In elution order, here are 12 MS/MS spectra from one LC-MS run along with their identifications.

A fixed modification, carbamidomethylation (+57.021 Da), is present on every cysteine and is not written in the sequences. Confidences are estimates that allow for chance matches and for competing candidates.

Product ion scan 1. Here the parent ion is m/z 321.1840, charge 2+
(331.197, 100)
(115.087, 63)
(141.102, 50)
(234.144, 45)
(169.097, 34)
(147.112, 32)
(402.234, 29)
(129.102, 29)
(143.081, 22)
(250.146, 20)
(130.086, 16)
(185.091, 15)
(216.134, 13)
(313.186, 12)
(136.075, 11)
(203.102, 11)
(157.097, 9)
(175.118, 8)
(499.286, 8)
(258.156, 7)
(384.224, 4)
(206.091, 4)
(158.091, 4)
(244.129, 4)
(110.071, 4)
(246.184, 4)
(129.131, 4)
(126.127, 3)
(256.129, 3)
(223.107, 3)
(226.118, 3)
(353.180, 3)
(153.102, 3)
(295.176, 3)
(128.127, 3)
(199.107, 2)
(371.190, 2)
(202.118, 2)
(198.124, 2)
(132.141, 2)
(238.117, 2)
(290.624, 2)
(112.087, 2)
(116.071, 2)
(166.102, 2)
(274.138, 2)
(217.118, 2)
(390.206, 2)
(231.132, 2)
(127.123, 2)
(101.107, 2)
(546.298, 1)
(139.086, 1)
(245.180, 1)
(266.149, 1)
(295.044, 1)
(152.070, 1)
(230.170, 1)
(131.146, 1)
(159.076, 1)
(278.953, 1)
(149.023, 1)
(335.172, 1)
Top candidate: AAPAPSK (0.98)
Protein match: Large ribosomal subunit protein eL22 (RpL22, P50887); Taxon: Drosophila melanogaster; Residues whose order the peaks leave open: none
Explained peaks: imm(K) (101.11), a2 (115.09), y1-H2O (129.10), y1-NH3 (130.09), int AP-CO (141.10), b2 (143.08), y1 (147.11), int PS-CO (157.10), int AP (169.10), int PS (185.09), y2-H2O (216.13), y2-NH3 (217.12), y2 (234.14), int APS-H2O (238.12), y5^2 (250.15), int APS (256.13), int PAP (266.15), y3-H2O (313.19), y3 (331.20), int PAPS (353.18), y4-H2O (384.22), y4 (402.23), y5 (499.29)

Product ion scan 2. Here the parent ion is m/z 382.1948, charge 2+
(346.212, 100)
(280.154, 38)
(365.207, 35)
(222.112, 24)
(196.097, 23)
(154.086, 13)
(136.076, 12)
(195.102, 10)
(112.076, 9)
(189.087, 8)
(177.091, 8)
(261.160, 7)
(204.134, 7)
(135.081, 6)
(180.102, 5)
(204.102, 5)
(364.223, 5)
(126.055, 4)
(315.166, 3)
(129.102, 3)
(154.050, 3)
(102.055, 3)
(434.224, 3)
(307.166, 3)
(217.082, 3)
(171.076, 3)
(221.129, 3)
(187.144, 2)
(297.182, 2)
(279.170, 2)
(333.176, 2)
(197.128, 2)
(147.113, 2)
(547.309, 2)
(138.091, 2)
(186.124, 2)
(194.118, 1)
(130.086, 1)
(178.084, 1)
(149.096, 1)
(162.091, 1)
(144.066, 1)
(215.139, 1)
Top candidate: SELTEGK (0.90)
Residues whose order the peaks leave open: S1-E2
Explained peaks: imm(E) (102.06), y1-H2O (129.10), y1-NH3 (130.09), y1 (147.11), y2-H2O (186.12), a2 (189.09), y2 (204.13), b2 (217.08), y3-H2O (315.17), y3 (333.18), y4 (434.22), y5 (547.31)

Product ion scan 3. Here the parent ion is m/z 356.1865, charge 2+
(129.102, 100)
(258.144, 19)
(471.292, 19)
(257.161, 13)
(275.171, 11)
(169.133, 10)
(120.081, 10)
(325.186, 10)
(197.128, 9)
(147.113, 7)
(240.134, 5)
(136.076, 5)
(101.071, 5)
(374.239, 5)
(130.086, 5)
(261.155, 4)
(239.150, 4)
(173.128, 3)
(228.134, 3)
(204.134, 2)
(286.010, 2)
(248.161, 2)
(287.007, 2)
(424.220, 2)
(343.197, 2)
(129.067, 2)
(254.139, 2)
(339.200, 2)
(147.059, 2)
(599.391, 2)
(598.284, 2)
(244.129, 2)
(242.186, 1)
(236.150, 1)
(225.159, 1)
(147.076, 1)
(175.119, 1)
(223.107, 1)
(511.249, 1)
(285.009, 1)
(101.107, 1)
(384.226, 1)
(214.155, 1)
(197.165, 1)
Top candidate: LSSYGGK (0.90)
Protein match: Terribly reduced optic lobes, isoform BD (trol, A0ACD4DAU3); Taxon: Drosophila melanogaster; Residues whose order the peaks leave open: none
Explained peaks: imm(K) (101.11), y1-H2O (129.10), y1-NH3 (130.09), imm(Y) (136.08), y1 (147.11), a2 (173.13), y2 (204.13), y3-NH3 (244.13), y3 (261.16), y4 (424.22), y5 (511.25), y6 (598.28)

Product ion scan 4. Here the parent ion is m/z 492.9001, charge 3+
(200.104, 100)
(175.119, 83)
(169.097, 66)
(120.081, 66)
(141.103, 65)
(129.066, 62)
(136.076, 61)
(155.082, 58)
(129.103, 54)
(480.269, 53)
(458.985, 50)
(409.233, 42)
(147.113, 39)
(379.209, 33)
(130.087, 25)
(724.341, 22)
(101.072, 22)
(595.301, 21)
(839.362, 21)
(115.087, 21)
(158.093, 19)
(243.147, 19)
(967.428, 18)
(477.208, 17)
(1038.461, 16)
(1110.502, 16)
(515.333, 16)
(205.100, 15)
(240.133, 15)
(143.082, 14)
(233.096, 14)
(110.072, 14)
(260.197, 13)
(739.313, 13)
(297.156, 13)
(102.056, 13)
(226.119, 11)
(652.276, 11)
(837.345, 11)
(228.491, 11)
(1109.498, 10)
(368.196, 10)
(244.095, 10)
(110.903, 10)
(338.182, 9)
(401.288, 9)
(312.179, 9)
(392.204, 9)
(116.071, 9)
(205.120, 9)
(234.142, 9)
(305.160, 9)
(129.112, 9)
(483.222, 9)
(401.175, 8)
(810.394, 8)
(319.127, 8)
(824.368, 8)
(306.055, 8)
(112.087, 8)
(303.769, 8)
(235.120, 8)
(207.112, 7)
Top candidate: AGAAPAAGADEDAPHR (0.99)
Protein match: Tyrosine--tRNA ligase (TyrRS, Q9VV60); Taxon: Drosophila melanogaster; Residues whose order the peaks leave open: A1-G2, A4-P5, G8-A9
Explained peaks: a2 (101.07), imm(E) (102.06), imm(H) (110.07), imm(R-NH3) (112.09), b2 (129.07), y1-NH3 (158.09), y1 (175.12), b3 (200.10), y3^2 (205.12), int AAP (240.13), int GAD (244.10), int GAAP (297.16), y2 (312.18), b5 (368.20), y3-NH3 (392.20), y3 (409.23), y4 (480.27), int PAAGAD (483.22), y5 (595.30), y6 (724.34), y7 (839.36), y9 (967.43), y10 (1038.46), y11 (1109.50)

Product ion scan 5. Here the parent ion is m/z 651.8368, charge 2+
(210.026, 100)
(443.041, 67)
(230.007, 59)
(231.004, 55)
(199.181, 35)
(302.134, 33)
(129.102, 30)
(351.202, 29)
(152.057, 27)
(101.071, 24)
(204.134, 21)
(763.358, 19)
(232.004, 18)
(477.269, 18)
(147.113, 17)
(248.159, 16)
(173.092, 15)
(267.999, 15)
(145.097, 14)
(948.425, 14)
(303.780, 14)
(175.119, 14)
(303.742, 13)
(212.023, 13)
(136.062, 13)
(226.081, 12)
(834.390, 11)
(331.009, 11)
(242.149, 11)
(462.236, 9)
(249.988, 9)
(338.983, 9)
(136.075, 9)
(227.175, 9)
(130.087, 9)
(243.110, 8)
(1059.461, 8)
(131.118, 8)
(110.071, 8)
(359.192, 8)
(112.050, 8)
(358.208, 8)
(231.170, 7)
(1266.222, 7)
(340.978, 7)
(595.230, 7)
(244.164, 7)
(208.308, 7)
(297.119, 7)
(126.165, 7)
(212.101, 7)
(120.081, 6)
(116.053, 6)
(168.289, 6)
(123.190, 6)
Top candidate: ILQNAGNDTQTK (0.99)
Protein match: Protein elav (elav, P16914); Taxon: Drosophila melanogaster; Residues whose order the peaks leave open: G6-D8, T9-Q10
Explained peaks: imm(Q) (101.07), y1-H2O (129.10), y1-NH3 (130.09), y1 (147.11), a2 (199.18), b2 (227.18), y2 (248.16), y3-H2O (358.21), y3-NH3 (359.19), y4 (477.27), y7 (763.36), y8 (834.39), y9 (948.43), y10-NH3 (1059.46)

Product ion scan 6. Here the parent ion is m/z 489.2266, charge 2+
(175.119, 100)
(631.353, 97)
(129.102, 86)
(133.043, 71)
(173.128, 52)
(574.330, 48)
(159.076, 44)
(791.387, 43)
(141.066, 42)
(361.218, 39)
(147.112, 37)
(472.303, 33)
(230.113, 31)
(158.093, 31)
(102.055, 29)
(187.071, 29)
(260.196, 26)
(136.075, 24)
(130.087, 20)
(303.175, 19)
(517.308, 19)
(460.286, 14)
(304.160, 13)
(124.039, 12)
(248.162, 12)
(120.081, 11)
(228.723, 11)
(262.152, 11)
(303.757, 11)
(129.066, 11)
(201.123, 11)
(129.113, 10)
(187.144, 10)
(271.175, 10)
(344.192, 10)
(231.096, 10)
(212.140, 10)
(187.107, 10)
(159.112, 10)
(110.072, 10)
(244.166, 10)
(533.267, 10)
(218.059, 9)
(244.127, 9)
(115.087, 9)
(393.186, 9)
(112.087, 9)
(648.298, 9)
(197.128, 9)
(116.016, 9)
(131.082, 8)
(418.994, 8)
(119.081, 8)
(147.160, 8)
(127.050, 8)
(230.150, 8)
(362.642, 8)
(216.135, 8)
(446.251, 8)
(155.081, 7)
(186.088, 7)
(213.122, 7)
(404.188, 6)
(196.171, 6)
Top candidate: GECGGGVSVR (0.99)
Residues whose order the peaks leave open: G1-E2, S8-V9
Explained peaks: imm(E) (102.06), imm(R-NH3) (112.09), imm(R) (129.11), imm(C(cam)) (133.04), y1-NH3 (158.09), a2 (159.08), y1 (175.12), b2 (187.07), int GVS (244.13), y3-NH3 (344.19), y3 (361.22), y4 (460.29), y5 (517.31), y6 (574.33), y7 (631.35), y8 (791.39)

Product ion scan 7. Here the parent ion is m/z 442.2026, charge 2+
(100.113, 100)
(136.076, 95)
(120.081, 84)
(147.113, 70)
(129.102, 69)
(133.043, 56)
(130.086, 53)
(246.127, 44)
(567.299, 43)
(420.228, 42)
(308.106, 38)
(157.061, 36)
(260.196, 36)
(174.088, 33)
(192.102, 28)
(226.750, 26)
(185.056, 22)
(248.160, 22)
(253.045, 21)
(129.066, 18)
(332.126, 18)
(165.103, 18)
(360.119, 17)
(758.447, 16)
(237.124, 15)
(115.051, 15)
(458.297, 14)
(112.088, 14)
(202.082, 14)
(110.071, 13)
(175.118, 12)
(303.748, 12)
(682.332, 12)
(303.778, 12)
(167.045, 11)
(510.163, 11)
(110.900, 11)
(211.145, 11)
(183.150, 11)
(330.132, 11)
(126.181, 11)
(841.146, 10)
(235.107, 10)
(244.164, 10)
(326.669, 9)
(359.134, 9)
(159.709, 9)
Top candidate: NSDFCIK (0.99)
Protein match: LD30155p (lost, Q9VN21); Taxon: Drosophila melanogaster; Residues whose order the peaks leave open: N1-S2
Explained peaks: imm(F) (120.08), y1-H2O (129.10), y1-NH3 (130.09), imm(C(cam)) (133.04), y1 (147.11), a2 (174.09), b2-NH3 (185.06), b2 (202.08), y2 (260.20), y3 (420.23), int SDFC (510.16), y4 (567.30), y5 (682.33)

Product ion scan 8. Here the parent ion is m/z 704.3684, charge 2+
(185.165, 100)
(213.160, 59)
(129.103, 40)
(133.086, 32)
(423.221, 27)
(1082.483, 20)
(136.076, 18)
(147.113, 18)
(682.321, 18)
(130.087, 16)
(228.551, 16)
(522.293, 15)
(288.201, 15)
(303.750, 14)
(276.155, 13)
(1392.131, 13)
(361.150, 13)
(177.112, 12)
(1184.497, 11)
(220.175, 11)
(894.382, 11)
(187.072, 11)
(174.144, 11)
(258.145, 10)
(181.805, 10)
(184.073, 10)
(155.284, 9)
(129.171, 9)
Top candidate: IVIGNQTCVFEK (0.99)
Protein match: Acetyl-CoA carboxylase, isoform A (Acc, A1Z784); Taxon: Drosophila melanogaster; Residues whose order the peaks leave open: I1-V2, G4-T7
Explained peaks: y1-H2O (129.10), y1-NH3 (130.09), y1 (147.11), a2 (185.17), b2 (213.16), y2-H2O (258.15), y2 (276.16), y3 (423.22), y4 (522.29), y5 (682.32), y9 (1082.48)

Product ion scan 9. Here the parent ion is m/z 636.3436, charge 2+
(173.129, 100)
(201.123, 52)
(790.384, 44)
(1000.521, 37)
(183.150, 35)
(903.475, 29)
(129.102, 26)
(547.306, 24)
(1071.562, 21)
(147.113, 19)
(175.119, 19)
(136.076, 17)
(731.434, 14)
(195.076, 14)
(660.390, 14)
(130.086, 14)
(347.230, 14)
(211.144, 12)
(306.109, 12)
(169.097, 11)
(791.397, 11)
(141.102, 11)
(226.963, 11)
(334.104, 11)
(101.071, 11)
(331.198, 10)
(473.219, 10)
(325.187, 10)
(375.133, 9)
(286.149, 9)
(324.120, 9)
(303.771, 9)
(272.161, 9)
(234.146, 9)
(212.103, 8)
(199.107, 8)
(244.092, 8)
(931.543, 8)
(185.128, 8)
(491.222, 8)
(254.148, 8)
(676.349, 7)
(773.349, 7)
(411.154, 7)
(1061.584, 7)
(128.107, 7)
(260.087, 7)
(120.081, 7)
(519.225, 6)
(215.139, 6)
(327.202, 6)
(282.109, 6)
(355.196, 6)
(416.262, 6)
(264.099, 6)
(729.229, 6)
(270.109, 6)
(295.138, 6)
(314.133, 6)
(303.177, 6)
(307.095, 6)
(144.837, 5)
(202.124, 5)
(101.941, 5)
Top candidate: TVAPLNEMIQR (0.99)
Protein match: Vitellogenin-1 (Yp1, P02843); Taxon: Drosophila melanogaster; Residues whose order the peaks leave open: T1-V2
Explained peaks: imm(Q) (101.07), int AP-CO (141.10), int AP (169.10), a2 (173.13), y1 (175.12), int PL-CO (183.15), b2 (201.12), b2+i (202.12), int PL (211.14), int NE (244.09), b3-H2O (254.15), b3 (272.16), y2-NH3 (286.15), y2 (303.18), int PLN (325.19), int NEM (375.13), y3 (416.26), y4 (547.31), y5 (676.35), y6 (790.38), y7 (903.48), y8 (1000.52), y9 (1071.56)

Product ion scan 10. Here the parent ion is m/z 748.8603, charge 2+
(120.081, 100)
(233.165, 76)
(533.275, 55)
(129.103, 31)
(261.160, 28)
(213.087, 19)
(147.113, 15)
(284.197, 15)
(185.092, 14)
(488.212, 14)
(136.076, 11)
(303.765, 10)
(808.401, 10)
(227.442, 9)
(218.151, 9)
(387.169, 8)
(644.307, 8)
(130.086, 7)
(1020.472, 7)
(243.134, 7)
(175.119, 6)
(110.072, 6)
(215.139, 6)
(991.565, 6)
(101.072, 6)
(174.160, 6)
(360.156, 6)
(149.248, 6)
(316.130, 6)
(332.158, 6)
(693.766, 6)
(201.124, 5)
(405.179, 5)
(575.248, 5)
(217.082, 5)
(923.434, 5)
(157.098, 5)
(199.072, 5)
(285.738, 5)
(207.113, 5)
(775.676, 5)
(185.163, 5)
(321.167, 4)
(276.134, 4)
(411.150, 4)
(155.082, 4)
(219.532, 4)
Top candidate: FLESPDFQPSMAK (0.99)
Residues whose order the peaks leave open: F1-L2, E3-S4, F7-Q8, P9-M11
Explained peaks: imm(Q) (101.07), imm(F) (120.08), y1-H2O (129.10), y1-NH3 (130.09), y1 (147.11), int SP-CO (157.10), int SP (185.09), int ES-H2O (199.07), y2-NH3 (201.12), int PD (213.09), int LE-CO (215.14), int ES (217.08), y2 (218.15), a2 (233.17), int LE (243.13), b2 (261.16), int FQ (276.13), int PSM (316.13), int PDF (360.16), int PSMA (387.17), int PDFQ (488.21), y5 (533.28), y6-NH3 (644.31), y7 (808.40), y8 (923.43), y9 (1020.47)

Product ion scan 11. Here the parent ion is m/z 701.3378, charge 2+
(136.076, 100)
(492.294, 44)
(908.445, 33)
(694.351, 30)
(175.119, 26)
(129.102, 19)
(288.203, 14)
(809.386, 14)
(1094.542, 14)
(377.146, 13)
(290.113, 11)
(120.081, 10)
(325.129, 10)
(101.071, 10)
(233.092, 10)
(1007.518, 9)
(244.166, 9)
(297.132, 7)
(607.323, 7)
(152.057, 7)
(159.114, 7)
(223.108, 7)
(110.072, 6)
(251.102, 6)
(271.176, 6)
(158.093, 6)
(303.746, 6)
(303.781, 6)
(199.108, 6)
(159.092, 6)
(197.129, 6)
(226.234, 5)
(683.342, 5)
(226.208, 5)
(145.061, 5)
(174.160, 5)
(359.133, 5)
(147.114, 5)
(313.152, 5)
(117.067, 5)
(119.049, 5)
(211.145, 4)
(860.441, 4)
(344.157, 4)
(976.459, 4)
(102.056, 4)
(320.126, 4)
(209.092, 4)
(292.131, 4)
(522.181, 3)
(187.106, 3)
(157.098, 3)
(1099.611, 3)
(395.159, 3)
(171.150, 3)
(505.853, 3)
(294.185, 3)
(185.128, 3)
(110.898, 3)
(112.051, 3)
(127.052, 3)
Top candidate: GSYSVVDSDGFIR (0.99)
Protein match: Cuticular protein 66D (Cpr66D, Q9VSN3); Taxon: Drosophila melanogaster; Residues whose order the peaks leave open: G1-S2, G10-F11
Explained peaks: a2 (117.07), imm(F) (120.08), b2-H2O (127.05), imm(Y) (136.08), b2 (145.06), y1-NH3 (158.09), int SV-CO (159.11), y1 (175.12), int SV (187.11), int SY-CO (223.11), int SY-H2O (233.09), int SY (251.10), y2-NH3 (271.18), y2 (288.20), b3-H2O (290.11), int DGF (320.13), b4-H2O (377.15), b4 (395.16), y4 (492.29), y5 (607.32), y6 (694.35), y7 (809.39), y8 (908.45), y9 (1007.52), y10 (1094.54)

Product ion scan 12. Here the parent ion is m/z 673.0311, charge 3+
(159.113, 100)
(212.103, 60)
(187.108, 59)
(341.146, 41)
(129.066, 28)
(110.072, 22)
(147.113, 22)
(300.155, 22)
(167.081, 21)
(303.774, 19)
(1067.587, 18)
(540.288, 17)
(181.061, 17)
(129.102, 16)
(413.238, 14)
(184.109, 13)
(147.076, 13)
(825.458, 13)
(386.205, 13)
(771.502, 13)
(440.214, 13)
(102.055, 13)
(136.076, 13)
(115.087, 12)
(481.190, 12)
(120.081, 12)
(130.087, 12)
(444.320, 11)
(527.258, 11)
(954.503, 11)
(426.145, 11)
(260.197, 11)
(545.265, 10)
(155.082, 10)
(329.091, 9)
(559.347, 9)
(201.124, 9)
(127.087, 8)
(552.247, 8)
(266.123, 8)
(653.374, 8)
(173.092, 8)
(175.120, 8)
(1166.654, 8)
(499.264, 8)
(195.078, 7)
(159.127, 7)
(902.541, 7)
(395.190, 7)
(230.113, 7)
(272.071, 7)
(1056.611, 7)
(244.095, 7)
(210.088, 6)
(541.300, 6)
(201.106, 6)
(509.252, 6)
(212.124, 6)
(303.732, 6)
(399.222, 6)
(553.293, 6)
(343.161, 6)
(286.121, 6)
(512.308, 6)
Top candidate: SVLPNPNEVLETALHQQK (0.90)
Protein match: Neuroligin (Nlg2, Q6NR70); Taxon: Drosophila melanogaster; Residues whose order the peaks leave open: S1-V2, L3-E8, T12-A13, H15-Q17
Explained peaks: imm(E) (102.06), imm(H) (110.07), y1-H2O (129.10), y1-NH3 (130.09), y1 (147.11), a2 (159.11), b2 (187.11), int PNE (341.15), int NEV (343.16), y3-NH3 (386.21), y7^2 (413.24), int PNEV (440.21), y4 (540.29), y5 (653.37), y7 (825.46), y8 (954.50), y9 (1067.59), y10 (1166.65)

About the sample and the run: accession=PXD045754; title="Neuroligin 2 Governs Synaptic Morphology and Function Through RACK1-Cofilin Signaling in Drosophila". Sampled organism(s): Drosophila melanogaster. Sample details: extract: affinity pull-down. Proteins were digested with trypsin. Fragment spectra were generated by HCD and measured on Q Exactive.